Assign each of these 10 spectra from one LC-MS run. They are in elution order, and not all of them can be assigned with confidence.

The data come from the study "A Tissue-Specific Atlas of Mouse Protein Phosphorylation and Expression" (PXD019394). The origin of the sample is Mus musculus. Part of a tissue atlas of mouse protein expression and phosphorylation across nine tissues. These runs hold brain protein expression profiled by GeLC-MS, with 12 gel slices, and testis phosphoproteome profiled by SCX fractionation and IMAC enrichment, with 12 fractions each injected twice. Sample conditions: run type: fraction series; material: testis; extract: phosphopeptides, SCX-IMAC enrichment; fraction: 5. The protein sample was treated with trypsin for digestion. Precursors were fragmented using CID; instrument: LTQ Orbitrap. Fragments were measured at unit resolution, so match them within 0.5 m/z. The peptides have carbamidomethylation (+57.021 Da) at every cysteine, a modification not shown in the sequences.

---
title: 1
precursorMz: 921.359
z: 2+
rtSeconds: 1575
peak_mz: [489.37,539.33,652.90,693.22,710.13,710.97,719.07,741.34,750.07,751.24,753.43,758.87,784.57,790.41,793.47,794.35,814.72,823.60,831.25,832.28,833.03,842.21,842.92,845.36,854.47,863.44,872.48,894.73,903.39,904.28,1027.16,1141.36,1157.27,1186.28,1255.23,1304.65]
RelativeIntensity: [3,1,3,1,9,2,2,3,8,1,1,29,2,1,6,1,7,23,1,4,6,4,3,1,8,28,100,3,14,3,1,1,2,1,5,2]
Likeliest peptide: SAS[+79.9663]PDYNRTNS[+79.9663]PSSAK
P(correct): 0.85
Mods: phosphorylation on S3 and phosphorylation on S11
From protein: E3 ubiquitin-protein ligase TRIP12 (Trip12, G5E870)
Taxon: Mus musculus
Precursor neutral mass: 1840.703 Da
Labelled peaks: 489.37 y5, 652.90 y11^2, 710.13 y13-H3PO4^2 or y12^2, 750.07 y13-H2O^2, 758.87 y13^2, 793.47 y14-H3PO4^2, 842.21 y14^2, 854.47 y8-NH3, 872.48 precursor-H3PO4^2, 1255.23 b11-H3PO4

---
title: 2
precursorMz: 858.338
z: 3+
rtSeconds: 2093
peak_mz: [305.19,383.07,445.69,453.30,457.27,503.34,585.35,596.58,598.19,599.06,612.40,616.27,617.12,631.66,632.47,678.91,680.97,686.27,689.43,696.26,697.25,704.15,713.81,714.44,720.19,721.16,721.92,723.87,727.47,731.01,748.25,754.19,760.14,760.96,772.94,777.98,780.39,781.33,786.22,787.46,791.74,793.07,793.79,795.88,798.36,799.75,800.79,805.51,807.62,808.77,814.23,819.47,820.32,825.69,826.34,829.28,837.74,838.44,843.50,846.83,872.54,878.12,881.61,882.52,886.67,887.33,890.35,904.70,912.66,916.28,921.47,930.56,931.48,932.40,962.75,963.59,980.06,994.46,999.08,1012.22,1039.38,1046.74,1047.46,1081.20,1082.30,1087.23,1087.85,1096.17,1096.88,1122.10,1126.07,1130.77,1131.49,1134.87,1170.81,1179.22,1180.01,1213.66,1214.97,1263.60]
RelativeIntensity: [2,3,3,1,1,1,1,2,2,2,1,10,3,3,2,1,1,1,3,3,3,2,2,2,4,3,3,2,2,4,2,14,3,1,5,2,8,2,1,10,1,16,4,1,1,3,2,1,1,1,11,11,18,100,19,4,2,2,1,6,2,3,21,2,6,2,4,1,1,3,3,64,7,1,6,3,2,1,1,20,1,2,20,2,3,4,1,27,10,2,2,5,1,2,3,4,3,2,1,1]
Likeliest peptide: TNS[+79.9663]PAYSDIS[+79.9663]DAGEDGEGKVDSAK
P(correct): 0.95
Mods: phosphorylation on S3 and phosphorylation on S10
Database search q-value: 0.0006
Precursor neutral mass: 2571.992 Da
Labelled peaks: 305.19 y3, 383.07 b3, 616.27 b6-H3PO4, 617.12 b6-H3PO4 M+1, 689.43 y14^2, 696.26 b6-H2O, 720.19 b13^2, 754.19 y22-H3PO4^3, 772.94 y15^2, 780.39 y16-H3PO4^2, 793.07 b15-H3PO4^2, 820.32 y16-H2O^2, 825.69 precursor-H3PO4^3, 829.28 y16^2, 881.61 y18-H3PO4^2, 890.35 y9, 916.28 b8, 930.56 y18^2, 1012.22 y19^2, 1047.46 y20^2, 1096.17 y21^2

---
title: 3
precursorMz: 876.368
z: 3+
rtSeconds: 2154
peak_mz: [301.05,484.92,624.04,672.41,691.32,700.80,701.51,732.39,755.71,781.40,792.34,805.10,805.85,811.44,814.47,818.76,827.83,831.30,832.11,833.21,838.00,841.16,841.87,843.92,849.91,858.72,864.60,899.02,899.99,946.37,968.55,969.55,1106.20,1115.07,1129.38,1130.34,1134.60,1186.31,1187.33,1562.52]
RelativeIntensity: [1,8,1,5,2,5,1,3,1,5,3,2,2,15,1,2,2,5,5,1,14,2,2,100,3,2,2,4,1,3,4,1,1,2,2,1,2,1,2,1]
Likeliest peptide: DDERSEVDGGS[+79.9663]GPPT[+79.9663]PGPTTTLGPK
P(correct): 0.90
Mods: phosphorylation on S11 and phosphorylation on T15
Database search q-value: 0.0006
Precursor neutral mass: 2626.082 Da
Labelled peaks: 484.92 y10^2, 672.41 y13^2, 700.80 y14^2, 732.39 b6, 781.40 b15-H3PO4^2, 792.34 y17-H3PO4^2, 831.30 b7, 838.00 y24^3, 843.92 precursor-H3PO4^3, 849.91 y18-H3PO4^2, 946.37 b8, 968.55 y10, 969.55 y10 M+1, 1115.07 b22-H3PO4^2, 1129.38 b11-H3PO4, 1130.34 b11-H3PO4 M+1, 1134.60 y22^2

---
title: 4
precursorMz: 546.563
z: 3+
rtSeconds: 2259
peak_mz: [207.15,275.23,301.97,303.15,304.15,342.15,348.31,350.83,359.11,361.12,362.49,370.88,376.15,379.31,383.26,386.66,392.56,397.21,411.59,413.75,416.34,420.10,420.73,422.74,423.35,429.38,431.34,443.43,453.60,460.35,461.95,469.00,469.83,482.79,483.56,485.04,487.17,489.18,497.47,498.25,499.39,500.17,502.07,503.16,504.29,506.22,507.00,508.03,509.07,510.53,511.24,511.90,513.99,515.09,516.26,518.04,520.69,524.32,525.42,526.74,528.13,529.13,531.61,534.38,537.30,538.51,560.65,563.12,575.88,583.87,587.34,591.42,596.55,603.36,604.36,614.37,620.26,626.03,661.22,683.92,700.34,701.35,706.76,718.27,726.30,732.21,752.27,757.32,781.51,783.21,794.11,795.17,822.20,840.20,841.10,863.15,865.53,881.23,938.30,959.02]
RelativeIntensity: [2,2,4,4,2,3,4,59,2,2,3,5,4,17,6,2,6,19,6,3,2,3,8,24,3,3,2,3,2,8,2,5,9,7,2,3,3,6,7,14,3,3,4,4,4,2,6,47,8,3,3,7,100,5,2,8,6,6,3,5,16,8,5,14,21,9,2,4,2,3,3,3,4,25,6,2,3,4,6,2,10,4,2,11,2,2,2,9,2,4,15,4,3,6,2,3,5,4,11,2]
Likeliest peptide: KS[+79.9663]YS[+79.9663]PASGPPFSPR
P(correct): 0.95
Mods: phosphorylation on S2 and phosphorylation on S4
From protein: Synaptonemal complex protein 2 (Sycp2, Q9CUU3)
Taxon: Mus musculus
Precursor neutral mass: 1636.667 Da
Labelled peaks: 350.83 y6^2, 359.11 y3, 361.12 b3-H3PO4, 379.31 y7^2, 420.73 b8-H3PO4^2, 422.74 y8^2, 469.83 b8^2, 498.25 y10-NH3^2 or y10-H2O^2, 506.22 y4, 513.99 precursor-H3PO4^3, 528.13 b4-H3PO4, 591.42 b11-H3PO4^2, 603.36 y5, 604.36 y5 M+1, 700.34 y6, 701.35 y6 M+1, 757.32 y7, 794.11 b6, 795.17 b6 M+1, 881.23 b7, 938.30 b8

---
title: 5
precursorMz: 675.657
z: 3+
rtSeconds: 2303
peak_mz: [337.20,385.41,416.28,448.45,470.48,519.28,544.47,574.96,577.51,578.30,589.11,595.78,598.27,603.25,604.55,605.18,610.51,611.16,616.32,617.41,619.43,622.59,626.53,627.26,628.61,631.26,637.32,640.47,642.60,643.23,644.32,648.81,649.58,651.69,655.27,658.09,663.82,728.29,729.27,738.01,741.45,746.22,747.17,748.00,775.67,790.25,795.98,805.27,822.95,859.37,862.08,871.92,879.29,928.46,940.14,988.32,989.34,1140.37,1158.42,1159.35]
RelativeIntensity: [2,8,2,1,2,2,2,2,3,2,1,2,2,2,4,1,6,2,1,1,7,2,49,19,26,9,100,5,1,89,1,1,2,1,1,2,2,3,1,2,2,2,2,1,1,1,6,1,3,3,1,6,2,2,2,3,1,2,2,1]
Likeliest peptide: [-17.0265]-QRS[+79.9663]PTILETS[+79.9663]PQQIRK
P(correct): 0.85
Alternative assignments: [-17.0265]-QRS[+79.9663]PTILET[+79.9663]SPQQIRK (prob. 0.15)
Mods: cyclisation to pyroglutamate on the N-terminus, phosphorylation on S3 and phosphorylation on S10
From protein: Androglobin (Adgb, G3UZ78)
Taxon: Mus musculus
Precursor neutral mass: 2023.949 Da
Labelled peaks for the first candidate: 337.20 b3-H3PO4, 385.41 y6^2, 519.28 y8^2, 574.96 y9-H2O^2, 627.26 b15^3, 628.61 b11-H3PO4^2 or b10^2, 631.26 y10-H2O^2, 640.47 y10^2, 643.23 precursor-H3PO4^3, 728.29 b6-H2O, 729.27 b6-H2O M+1, 795.98 y13^2, 859.37 b7, 988.32 b8, 989.34 b8 M+1, 1158.42 b10-H3PO4, 1159.35 b10-H3PO4 M+1

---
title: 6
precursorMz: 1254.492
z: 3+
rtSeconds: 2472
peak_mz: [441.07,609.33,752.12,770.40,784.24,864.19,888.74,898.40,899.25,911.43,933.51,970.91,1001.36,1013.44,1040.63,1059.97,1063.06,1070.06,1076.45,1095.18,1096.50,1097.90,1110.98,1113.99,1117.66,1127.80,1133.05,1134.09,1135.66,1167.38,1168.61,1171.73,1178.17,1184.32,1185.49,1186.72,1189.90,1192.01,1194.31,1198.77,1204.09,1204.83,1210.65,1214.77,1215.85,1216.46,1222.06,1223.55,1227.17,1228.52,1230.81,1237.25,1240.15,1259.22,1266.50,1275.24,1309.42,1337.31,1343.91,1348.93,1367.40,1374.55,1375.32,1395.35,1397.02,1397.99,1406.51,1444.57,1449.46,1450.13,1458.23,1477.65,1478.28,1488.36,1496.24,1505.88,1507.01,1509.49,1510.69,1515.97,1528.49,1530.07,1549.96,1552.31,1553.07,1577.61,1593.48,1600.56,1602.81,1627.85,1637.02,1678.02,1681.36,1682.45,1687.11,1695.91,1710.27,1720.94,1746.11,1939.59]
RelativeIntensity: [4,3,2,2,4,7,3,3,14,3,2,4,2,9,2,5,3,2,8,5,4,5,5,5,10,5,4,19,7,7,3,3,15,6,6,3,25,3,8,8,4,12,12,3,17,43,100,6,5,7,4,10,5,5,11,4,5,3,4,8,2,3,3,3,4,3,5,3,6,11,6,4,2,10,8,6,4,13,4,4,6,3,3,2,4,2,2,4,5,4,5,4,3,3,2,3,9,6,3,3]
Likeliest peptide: TAAKS[+79.9663]PDLSNQNSDQANEEWET[+79.9663]ASESSDFASER
P(correct): 0.30
Alternative assignments: TAAKS[+79.9663]PDLSNQNSDQANEEWETAS[+79.9663]ESSDFASER (prob. 0.25); TAAKS[+79.9663]PDLSNQNSDQANEEWETASES[+79.9663]SDFASER (prob. 0.10); TAAKS[+79.9663]PDLSNQNSDQANEEWETASESS[+79.9663]DFASER (prob. 0.10)
Precursor neutral mass: 3760.454 Da
Labelled peaks for the first candidate: 609.33 y5, 770.40 b15-H3PO4^2, 898.40 y8, 1063.06 y18^2, 1096.50 y10-H2O, 1134.09 b20^2, 1135.66 y20-H3PO4^2, 1189.90 b21-H2O^2 or b21-NH3^2, 1222.06 precursor-H3PO4^3, 1240.15 b22-H3PO4^2, 1348.93 y23^2, 1477.65 y13-H2O, 1509.49 b14, 1939.59 y16

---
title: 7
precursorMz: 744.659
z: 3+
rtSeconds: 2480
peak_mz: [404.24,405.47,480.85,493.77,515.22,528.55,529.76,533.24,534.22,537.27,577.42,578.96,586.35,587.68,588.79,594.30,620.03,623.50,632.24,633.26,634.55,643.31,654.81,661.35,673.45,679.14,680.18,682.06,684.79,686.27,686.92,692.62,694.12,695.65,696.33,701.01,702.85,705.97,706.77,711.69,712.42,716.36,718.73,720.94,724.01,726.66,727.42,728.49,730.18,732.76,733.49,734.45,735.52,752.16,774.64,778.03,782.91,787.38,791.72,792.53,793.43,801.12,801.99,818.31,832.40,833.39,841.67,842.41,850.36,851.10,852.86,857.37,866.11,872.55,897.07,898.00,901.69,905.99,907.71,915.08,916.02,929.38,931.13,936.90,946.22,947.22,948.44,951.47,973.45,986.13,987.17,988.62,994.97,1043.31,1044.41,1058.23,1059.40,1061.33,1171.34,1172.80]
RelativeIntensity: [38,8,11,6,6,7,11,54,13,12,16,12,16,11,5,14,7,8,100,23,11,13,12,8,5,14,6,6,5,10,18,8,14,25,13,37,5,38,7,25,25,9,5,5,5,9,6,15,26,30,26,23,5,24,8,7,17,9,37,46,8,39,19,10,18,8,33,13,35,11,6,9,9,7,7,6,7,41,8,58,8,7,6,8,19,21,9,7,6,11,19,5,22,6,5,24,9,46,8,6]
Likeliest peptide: ATS[+79.9663]PKS[+79.9663]PSAALNDSLVECPK
P(correct): 0.70
Alternative assignments: AT[+79.9663]SPKS[+79.9663]PSAALNDSLVECPK (prob. 0.10); AT[+79.9663]S[+79.9663]PKSPSAALNDSLVECPK (prob. 0.10); ATS[+79.9663]PKSPS[+79.9663]AALNDSLVECPK (prob. 0.05)
From protein: Centrosomal protein of 55 kDa (Cep55, Q8BT07)
Taxon: Mus musculus
Precursor neutral mass: 2230.955 Da
Labelled peaks for the first candidate: 404.24 y3, 480.85 b10-H3PO4^2, 515.22 y4-H2O, 529.76 b10^2, 533.24 y4, 534.22 y4 M+1, 586.35 b11^2, 587.68 y10^2, 594.30 b12-H3PO4^2, 623.50 y11^2, 632.24 y5, 633.26 y5 M+1, 643.31 b12^2, 701.01 b13^2, 791.72 b15-H2O^2, 801.12 b15^2 or b16-H3PO4^2, 818.31 b8-H3PO4, 832.40 y7, 833.39 y7 M+1, 850.36 b16^2, 905.99 b17-H2O^2, 915.08 b17^2, 929.38 y8-H2O, 947.22 y8 or y17^2, 987.17 b9, 994.97 b18^2, 1058.23 b10, 1059.40 b10 M+1, 1061.33 y9, 1171.34 b11

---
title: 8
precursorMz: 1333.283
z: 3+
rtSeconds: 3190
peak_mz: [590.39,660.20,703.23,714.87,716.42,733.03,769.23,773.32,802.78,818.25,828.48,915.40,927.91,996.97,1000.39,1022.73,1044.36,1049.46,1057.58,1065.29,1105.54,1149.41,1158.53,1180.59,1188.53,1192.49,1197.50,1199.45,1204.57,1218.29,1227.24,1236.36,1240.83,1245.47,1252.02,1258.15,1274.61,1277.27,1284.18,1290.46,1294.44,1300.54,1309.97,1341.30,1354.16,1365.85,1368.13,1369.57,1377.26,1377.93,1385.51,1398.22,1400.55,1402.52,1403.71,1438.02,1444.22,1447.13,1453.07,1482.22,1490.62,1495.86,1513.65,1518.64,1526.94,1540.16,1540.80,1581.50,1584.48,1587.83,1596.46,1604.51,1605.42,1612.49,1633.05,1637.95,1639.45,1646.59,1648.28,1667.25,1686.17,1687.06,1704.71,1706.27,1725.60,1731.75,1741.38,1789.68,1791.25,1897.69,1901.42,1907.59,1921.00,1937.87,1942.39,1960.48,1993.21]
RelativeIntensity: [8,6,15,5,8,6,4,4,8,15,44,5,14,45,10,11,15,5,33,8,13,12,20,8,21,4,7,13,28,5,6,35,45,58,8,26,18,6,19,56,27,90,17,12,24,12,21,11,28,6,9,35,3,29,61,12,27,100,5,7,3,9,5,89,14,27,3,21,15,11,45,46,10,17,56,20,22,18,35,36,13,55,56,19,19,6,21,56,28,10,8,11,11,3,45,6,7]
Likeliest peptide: TADVSQMLVCSPEGEPHS[+79.9663]PPEEPVVSTGPTVIGISEGK
P(correct): 0.99
Mods: phosphorylation on S18
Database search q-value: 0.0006
From protein: Transcription initiation factor TFIID subunit 7-like (Taf7l, Q9D3R9)
Taxon: Mus musculus
Precursor neutral mass: 3996.827 Da
Labelled peaks: 590.39 y6, 703.23 y7, 733.03 b7, 818.25 a8, 996.97 y20^2, 1000.39 y10, 1057.58 y11, 1105.54 b10, 1149.41 y22^2, 1158.53 y12, 1180.59 b22-H3PO4^2, 1188.53 y23-H2O^2, 1192.49 b11, 1197.50 y23^2, 1204.57 y34^3, 1245.47 y13, 1290.46 y25^2, 1300.54 precursor-H3PO4^3, 1368.13 b25-H2O^2, 1377.26 b25^2, 1398.22 y28-H3PO4^2, 1400.55 b13-H2O, 1403.71 y27^2, 1447.13 y28^2, 1490.62 b28-H2O^2, 1526.94 y29^2, 1540.80 y16, 1584.48 y31-H3PO4^2, 1604.51 b15, 1605.42 b15 M+1, 1633.05 y31^2, 1648.28 b31^2, 1704.71 b32^2, 1789.68 b34^2, 1897.69 b36^2, 1907.59 b18-H3PO4

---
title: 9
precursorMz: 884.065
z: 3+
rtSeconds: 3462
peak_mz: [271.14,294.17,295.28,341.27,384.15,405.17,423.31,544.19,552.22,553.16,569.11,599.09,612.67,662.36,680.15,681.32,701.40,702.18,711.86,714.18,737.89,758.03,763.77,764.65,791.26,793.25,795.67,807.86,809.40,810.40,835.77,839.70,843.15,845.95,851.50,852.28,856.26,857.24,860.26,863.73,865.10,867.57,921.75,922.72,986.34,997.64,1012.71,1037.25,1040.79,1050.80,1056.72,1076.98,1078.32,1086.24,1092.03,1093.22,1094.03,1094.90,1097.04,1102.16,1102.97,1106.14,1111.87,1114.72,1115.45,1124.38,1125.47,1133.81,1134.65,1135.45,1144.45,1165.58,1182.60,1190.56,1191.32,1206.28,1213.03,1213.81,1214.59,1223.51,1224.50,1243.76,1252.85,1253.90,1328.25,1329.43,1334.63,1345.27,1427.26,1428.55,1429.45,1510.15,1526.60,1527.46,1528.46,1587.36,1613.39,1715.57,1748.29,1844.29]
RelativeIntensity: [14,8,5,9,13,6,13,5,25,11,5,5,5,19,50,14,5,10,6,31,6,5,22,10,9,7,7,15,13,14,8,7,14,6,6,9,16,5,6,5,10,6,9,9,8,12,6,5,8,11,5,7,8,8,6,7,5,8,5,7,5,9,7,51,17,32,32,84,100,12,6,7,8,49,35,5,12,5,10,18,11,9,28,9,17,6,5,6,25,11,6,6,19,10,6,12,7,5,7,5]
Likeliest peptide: NGVLPDCLTDGADVVSDLEQEEM[+15.9949]K
P(correct): 0.99
Mods: oxidation on M23
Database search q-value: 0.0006
From protein: Cilia- and flagella-associated protein 36 (Cfap36, Q8C6E0)
Taxon: Mus musculus
Precursor neutral mass: 2649.173 Da
Labelled peaks: 271.14 b3, 294.17 y2, 384.15 b4, 423.31 y3, 552.22 y4, 553.16 y4 M+1, 680.15 y5, 681.32 y5 M+1, 714.18 b14^2, 763.77 b15^2, 791.26 y6-H2O, 807.86 b16^2, 809.40 y6, 852.28 b8-NH3, 865.10 b17^2, 921.75 b18^2, 986.34 b19^2, 1037.25 y8, 1040.79 b20-H2O^2, 1114.72 b21^2, 1124.38 y9, 1133.81 y20^2, 1190.56 y21^2, 1223.51 y10, 1224.50 y10 M+1, 1252.85 b23^2, 1328.25 b13, 1329.43 b13 M+1, 1526.60 b15, 1527.46 b15 M+1

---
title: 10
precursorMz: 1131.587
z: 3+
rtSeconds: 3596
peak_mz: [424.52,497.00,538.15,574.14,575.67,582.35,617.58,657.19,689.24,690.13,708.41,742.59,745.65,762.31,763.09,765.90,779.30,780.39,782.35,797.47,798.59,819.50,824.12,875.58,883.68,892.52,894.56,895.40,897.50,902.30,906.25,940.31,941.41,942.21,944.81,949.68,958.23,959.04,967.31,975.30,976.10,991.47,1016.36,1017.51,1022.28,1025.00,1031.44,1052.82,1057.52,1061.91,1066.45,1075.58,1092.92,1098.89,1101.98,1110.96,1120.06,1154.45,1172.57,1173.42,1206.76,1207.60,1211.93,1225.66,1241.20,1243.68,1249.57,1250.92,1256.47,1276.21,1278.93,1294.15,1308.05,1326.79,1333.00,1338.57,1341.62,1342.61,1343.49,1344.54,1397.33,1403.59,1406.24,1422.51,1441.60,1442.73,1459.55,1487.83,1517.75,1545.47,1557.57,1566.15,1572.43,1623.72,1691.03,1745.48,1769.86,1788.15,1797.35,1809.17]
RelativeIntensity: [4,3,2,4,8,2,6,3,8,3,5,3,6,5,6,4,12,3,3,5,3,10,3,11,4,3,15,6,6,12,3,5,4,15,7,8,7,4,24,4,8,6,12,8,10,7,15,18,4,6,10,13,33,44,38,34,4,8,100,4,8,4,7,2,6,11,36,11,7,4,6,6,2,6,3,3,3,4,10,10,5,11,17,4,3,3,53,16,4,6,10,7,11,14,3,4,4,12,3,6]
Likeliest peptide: S[+79.9663]TSLLELAPKPTSSINTIDTAPLSSVDSLINK
P(correct): 0.70
Alternative assignments: STS[+79.9663]LLELAPKPTSSINTIDTAPLSSVDSLINK (prob. 0.25); ST[+79.9663]SLLELAPKPTSSINTIDTAPLSSVDSLINK (prob. 0.05)
From protein: Cingulin (Cgn, P59242)
Taxon: Mus musculus
Precursor neutral mass: 3391.739 Da
Labelled peaks for the first candidate: 582.35 b5, 689.24 y6, 690.13 y6 M+1, 797.47 b8-H3PO4, 798.59 b8-H3PO4 M+1, 875.58 y8, 894.56 y17^2 or b9-H3PO4, 942.21 y18-H2O^2, 967.31 b18^2, 976.10 b19-H3PO4^2, 1016.36 b19-H2O^2 or b19-NH3^2, 1025.00 b19^2, 1066.45 b20-H2O^2, 1075.58 y10 or b20^2, 1098.89 precursor-H3PO4^3, 1101.98 b21-H2O^2, 1110.96 b21^2 or b22-H3PO4^2, 1172.57 y11, 1173.42 y11 M+1, 1225.66 y12-H2O, 1243.68 y12, 1249.57 y24^2, 1326.79 y13-H2O, 1344.54 y13, 1406.24 y27^2, 1442.73 y14-NH3, 1459.55 y14, 1517.75 b30-H3PO4^2, 1623.72 b31^2, 1788.15 y17